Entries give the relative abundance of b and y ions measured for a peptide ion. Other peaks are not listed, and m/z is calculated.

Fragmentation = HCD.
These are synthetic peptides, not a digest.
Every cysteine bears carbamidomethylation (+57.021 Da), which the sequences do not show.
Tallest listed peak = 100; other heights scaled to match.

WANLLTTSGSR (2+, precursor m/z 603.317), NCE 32
pic 175.119 intensité 5 [y1]
pic 258.124 intensité 33 [b2]
pic 262.151 intensité 1 [y2]
pic 304.654 intensité 1 [y6²⁺]
pic 319.172 intensité 7 [y3]
pic 372.167 intensité 45 [b3]
pic 406.204 intensité 12 [y4]
pic 485.251 intensité 11 [b4]
pic 507.252 intensité 27 [y5]
pic 510.278 intensité 1 [y10²⁺]
pic 598.335 intensité 5 [b5]
pic 608.300 intensité 100 [y6]
pic 721.384 intensité 92 [y7]
pic 834.468 intensité 32 [y8]
pic 887.462 intensité 1 [b8]
pic 948.511 intensité 75 [y9]
pic 1019.548 intensité 33 [y10]
pic 1031.516 intensité 2 [b10]

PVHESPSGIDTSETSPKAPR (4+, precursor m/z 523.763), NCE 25
pic 197.128 intensité 1 [b2]
pic 232.119 intensité 1 [b4²⁺]
pic 272.172 intensité 1 [y2]
pic 275.635 intensité 5 [b5²⁺]
pic 324.161 intensité 4 [b6²⁺]
pic 334.187 intensité 2 [b3]
pic 343.209 intensité 1 [y3]
pic 358.524 intensité 1 [y10³⁺]
pic 367.677 intensité 9 [b7²⁺]
pic 378.722 intensité 3 [y7²⁺]
pic 396.188 intensité 11 [b8²⁺]
pic 396.867 intensité 3 [y11³⁺]
pic 434.561 intensité 3 [y12³⁺]
pic 443.243 intensité 4 [y8²⁺]
pic 452.730 intensité 6 [b9²⁺]
pic 453.569 intensité 1 [y13³⁺]
pic 463.230 intensité 2 [b4]
pic 486.759 intensité 17 [y9²⁺]
pic 510.243 intensité 10 [b10²⁺]
pic 514.930 intensité 20 [y15³⁺]
pic 537.283 intensité 28 [y10²⁺]
pic 550.262 intensité 10 [b5]
pic 560.767 intensité 1 [b11²⁺]
pic 568.357 intensité 3 [y5]
pic 594.796 intensité 100 [y11²⁺]
pic 651.338 intensité 8 [y12²⁺]
pic 655.389 intensité 1 [y6]
pic 679.849 intensité 18 [y13²⁺]
pic 723.365 intensité 10 [y14²⁺]
pic 734.347 intensité 6 [b7]
pic 756.436 intensité 2 [y7]
pic 771.892 intensité 3 [y15²⁺]
pic 791.368 intensité 30 [b8]
pic 875.418 intensité 10 [b17²⁺]
pic 904.452 intensité 3 [b9]
pic 1019.479 intensité 1 [b10]

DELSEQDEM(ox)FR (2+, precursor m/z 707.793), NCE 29
pic 175.119 intensité 5 [y1]
pic 245.077 intensité 100 [b2]
pic 322.187 intensité 9 [y2]
pic 358.161 intensité 20 [b3]
pic 421.179 intensité 2 [y6²⁺]
pic 445.193 intensité 8 [b4]
pic 469.223 intensité 6 [y3]
pic 485.700 intensité 1 [y7²⁺]
pic 529.216 intensité 3 [y8²⁺]
pic 574.235 intensité 1 [b5]
pic 585.758 intensité 6 [y9²⁺]
pic 598.265 intensité 11 [y4]
pic 702.294 intensité 1 [b6]
pic 713.292 intensité 24 [y5]
pic 841.351 intensité 32 [y6]
pic 970.393 intensité 30 [y7]
pic 1057.426 intensité 64 [y8]
pic 1170.510 intensité 10 [y9]

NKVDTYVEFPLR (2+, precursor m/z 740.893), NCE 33
pic 175.119 intensité 10 [y1]
pic 243.145 intensité 45 [b2]
pic 288.203 intensité 1 [y2]
pic 342.214 intensité 38 [b3]
pic 385.256 intensité 13 [y3]
pic 457.241 intensité 9 [b4]
pic 532.324 intensité 27 [y4]
pic 558.288 intensité 2 [b5]
pic 661.367 intensité 16 [y5]
pic 683.872 intensité 10 [y11²⁺]
pic 721.352 intensité 3 [b6]
pic 760.435 intensité 22 [y6]
pic 820.420 intensité 1 [b7]
pic 923.499 intensité 25 [y7]
pic 949.463 intensité 2 [b8]
pic 1024.546 intensité 37 [y8]
pic 1096.531 intensité 1 [b9]
pic 1139.573 intensité 100 [y9]
pic 1238.642 intensité 76 [y10]

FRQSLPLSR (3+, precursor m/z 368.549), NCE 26
pic 175.119 intensité 5 [y1]
pic 216.621 intensité 1 [b3²⁺]
pic 236.648 intensité 34 [y4²⁺]
pic 260.137 intensité 6 [b4²⁺]
pic 262.151 intensité 11 [y2]
pic 304.177 intensité 4 [b2]
pic 375.235 intensité 20 [y3]
pic 432.235 intensité 6 [b3]
pic 472.288 intensité 100 [y4]
pic 519.267 intensité 46 [b4]
pic 632.352 intensité 16 [b5]

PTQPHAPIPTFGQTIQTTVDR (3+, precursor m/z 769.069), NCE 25
pic 175.119 intensité 14 [y1]
pic 199.108 intensité 13 [b2]
pic 290.146 intensité 11 [y2]
pic 316.661 intensité 3 [b6²⁺]
pic 327.166 intensité 12 [b3]
pic 360.188 intensité 7 [y6²⁺]
pic 365.188 intensité 5 [b7²⁺]
pic 389.214 intensité 11 [y3]
pic 416.730 intensité 8 [y7²⁺]
pic 421.730 intensité 24 [b8²⁺]
pic 467.254 intensité 5 [y8²⁺]
pic 470.256 intensité 12 [b9²⁺]
pic 490.262 intensité 24 [y4]
pic 520.780 intensité 24 [b10²⁺]
pic 559.794 intensité 6 [y10²⁺]
pic 561.278 intensité 10 [b5]
pic 591.310 intensité 51 [y5]
pic 594.314 intensité 16 [b11²⁺]
pic 622.825 intensité 17 [b12²⁺]
pic 632.315 intensité 37 [b6]
pic 633.328 intensité 18 [y11²⁺]
pic 683.852 intensité 4 [y12²⁺]
pic 686.854 intensité 41 [b13²⁺]
pic 719.368 intensité 100 [y6]
pic 729.368 intensité 18 [b7]
pic 732.378 intensité 90 [y13²⁺]
pic 737.378 intensité 55 [b14²⁺]
pic 793.920 intensité 19 [b15²⁺]
pic 832.452 intensité 61 [y7]
pic 837.446 intensité 6 [y15²⁺]
pic 842.452 intensité 91 [b8]
pic 857.949 intensité 11 [b16²⁺]
pic 872.965 intensité 5 [y16²⁺]
pic 908.473 intensité 10 [b17²⁺]
pic 933.500 intensité 59 [y8]
pic 1040.552 intensité 17 [b10]
pic 1061.559 intensité 15 [y9]
pic 1104.574 intensité 4 [y20²⁺]
pic 1118.580 intensité 38 [y10]
pic 1187.621 intensité 13 [b11]
pic 1244.642 intensité 7 [b12]
pic 1265.648 intensité 12 [y11]
pic 1366.696 intensité 8 [y12]
pic 1372.701 intensité 7 [b13]
pic 1463.749 intensité 8 [y13]

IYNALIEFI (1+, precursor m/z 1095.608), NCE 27
pic 391.198 intensité 30 [b3]
pic 462.235 intensité 100 [b4]
pic 575.319 intensité 80 [b5]
pic 688.403 intensité 29 [b6]
pic 817.445 intensité 14 [b7]

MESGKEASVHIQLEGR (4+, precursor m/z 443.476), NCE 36
pic 175.119 intensité 17 [y1]
pic 181.095 intensité 1 [y3²⁺]
pic 232.140 intensité 50 [y2]
pic 261.090 intensité 9 [b2]
pic 358.208 intensité 2 [y6²⁺]
pic 361.183 intensité 22 [y3]
pic 426.738 intensité 50 [y7²⁺]
pic 456.253 intensité 4 [y12³⁺]
pic 474.267 intensité 48 [y4]
pic 475.260 intensité 12 [y13³⁺]
pic 476.272 intensité 4 [y8²⁺]
pic 504.271 intensité 6 [y14³⁺]
pic 519.788 intensité 11 [y9²⁺]
pic 547.285 intensité 2 [y15³⁺]
pic 555.307 intensité 17 [y10²⁺]
pic 602.326 intensité 100 [y5]
pic 619.828 intensité 14 [y11²⁺]
pic 683.875 intensité 2 [y12²⁺]
pic 712.386 intensité 2 [y13²⁺]
pic 715.410 intensité 87 [y6]
pic 770.377 intensité 8 [b14²⁺]
pic 852.469 intensité 39 [y7]
pic 951.537 intensité 4 [y8]
pic 1038.569 intensité 6 [y9]
pic 1109.606 intensité 3 [y10]
pic 1238.649 intensité 1 [y11]

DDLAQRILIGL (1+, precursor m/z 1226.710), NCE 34
pic 344.145 intensité 10 [b3]
pic 415.182 intensité 10 [b4]
pic 699.342 intensité 17 [b6]
pic 883.572 intensité 10 [y8]
pic 996.656 intensité 100 [y9]
pic 1111.683 intensité 40 [y10]

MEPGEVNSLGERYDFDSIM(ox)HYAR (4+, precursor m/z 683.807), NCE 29
pic 175.119 intensité 12 [y1]
pic 261.090 intensité 40 [b2]
pic 347.160 intensité 5 [y5²⁺]
pic 409.219 intensité 10 [y3]
pic 447.219 intensité 17 [y7²⁺]
pic 546.278 intensité 18 [y4]
pic 578.266 intensité 7 [y9²⁺]
pic 630.293 intensité 6 [y15³⁺]
pic 635.780 intensité 6 [y10²⁺]
pic 659.304 intensité 17 [y16³⁺]
pic 693.314 intensité 8 [y5]
pic 697.318 intensité 16 [y17³⁺]
pic 730.341 intensité 11 [y18³⁺]
pic 773.355 intensité 13 [y19³⁺]
pic 792.362 intensité 24 [y20³⁺]
pic 795.362 intensité 5 [y12²⁺]
pic 806.398 intensité 6 [y6]
pic 824.713 intensité 100 [y21³⁺]
pic 893.430 intensité 12 [y7]
pic 944.936 intensité 6 [y15²⁺]
pic 988.452 intensité 10 [y16²⁺]
pic 1008.457 intensité 4 [y8]
pic 1045.473 intensité 19 [y17²⁺]
pic 1095.008 intensité 13 [y18²⁺]
pic 1159.529 intensité 6 [y19²⁺]
pic 1188.040 intensité 7 [y20²⁺]

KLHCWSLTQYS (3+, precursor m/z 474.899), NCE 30
pic 106.050 intensité 100 [y1]
pic 242.186 intensité 5 [b2]
pic 269.113 intensité 48 [y2]
pic 363.181 intensité 5 [b5²⁺]
pic 379.245 intensité 16 [b3]
pic 406.697 intensité 22 [b6²⁺]
pic 463.239 intensité 57 [b7²⁺]
pic 513.763 intensité 64 [b8²⁺]
pic 539.276 intensité 7 [b4]
pic 577.792 intensité 59 [b9²⁺]
pic 659.324 intensité 6 [b10²⁺]
pic 725.355 intensité 6 [b5]
pic 812.387 intensité 10 [b6]
pic 925.471 intensité 14 [b7]
pic 1026.519 intensité 13 [b8]
pic 1154.578 intensité 7 [b9]

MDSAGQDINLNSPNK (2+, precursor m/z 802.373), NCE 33
pic 147.113 intensité 9 [y1]
pic 247.075 intensité 77 [b2]
pic 261.156 intensité 14 [y2]
pic 334.107 intensité 61 [b3]
pic 358.208 intensité 99 [y3]
pic 405.144 intensité 11 [b4]
pic 445.241 intensité 73 [y4]
pic 462.165 intensité 6 [b5]
pic 559.283 intensité 59 [y5]
pic 571.794 intensité 3 [y10²⁺]
pic 590.224 intensité 9 [b6]
pic 600.304 intensité 2 [y11²⁺]
pic 672.367 intensité 34 [y6]
pic 679.339 intensité 2 [y13²⁺]
pic 705.251 intensité 16 [b7]
pic 786.410 intensité 100 [y7]
pic 818.335 intensité 4 [b8]
pic 899.495 intensité 51 [y8]
pic 932.378 intensité 3 [b9]
pic 1014.521 intensité 94 [y9]
pic 1045.462 intensité 5 [b10]
pic 1142.580 intensité 26 [y10]
pic 1199.601 intensité 100 [y11]
pic 1270.639 intensité 21 [y12]
pic 1357.671 intensité 17 [y13]
pic 1472.698 intensité 9 [y14]

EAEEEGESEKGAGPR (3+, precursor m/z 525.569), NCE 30
pic 175.119 intensité 2 [y1]
pic 201.087 intensité 7 [b2]
pic 293.177 intensité 2 [y6²⁺]
pic 329.193 intensité 5 [y3]
pic 330.130 intensité 3 [b3]
pic 357.698 intensité 2 [y7²⁺]
pic 400.230 intensité 3 [y4]
pic 401.214 intensité 22 [y8²⁺]
pic 457.252 intensité 14 [y5]
pic 465.736 intensité 8 [y9²⁺]
pic 494.246 intensité 100 [y10²⁺]
pic 558.768 intensité 66 [y11²⁺]
pic 585.347 intensité 6 [y6]
pic 623.289 intensité 52 [y12²⁺]
pic 687.810 intensité 39 [y13²⁺]
pic 723.329 intensité 9 [y14²⁺]
pic 801.421 intensité 7 [y8]